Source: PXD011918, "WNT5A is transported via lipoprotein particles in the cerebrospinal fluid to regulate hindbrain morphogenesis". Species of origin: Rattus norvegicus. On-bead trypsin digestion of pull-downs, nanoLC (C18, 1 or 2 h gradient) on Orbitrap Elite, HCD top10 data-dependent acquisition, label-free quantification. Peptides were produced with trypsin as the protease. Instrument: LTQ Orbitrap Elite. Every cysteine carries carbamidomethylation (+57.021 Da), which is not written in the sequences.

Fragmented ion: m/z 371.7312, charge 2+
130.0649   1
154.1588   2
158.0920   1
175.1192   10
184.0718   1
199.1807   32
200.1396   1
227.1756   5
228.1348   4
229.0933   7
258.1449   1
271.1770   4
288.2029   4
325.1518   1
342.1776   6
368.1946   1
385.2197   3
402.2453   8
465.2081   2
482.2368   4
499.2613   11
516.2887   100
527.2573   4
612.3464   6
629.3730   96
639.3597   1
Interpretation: LLGGNIR
Conf.: low, 50%
Other contenders: LIGGNLR (low, 50%)
Peak labels, taking the likeliest candidate: y1 +R (175.12) | y2 +I (288.20) | y3 +N (402.25) | y5 +GG (516.29) | y6 +L (629.37) | b2 +LL (227.18) | y1-NH3 (158.09) | y2-NH3 (271.18) | y3-NH3 (385.22) | y5-NH3 (499.26) | y6-NH3 (612.35) | a2 (199.18) | internal NI-CO (200.14) | internal NI (228.13) | internal GGN (229.09) | internal LGGN (342.18)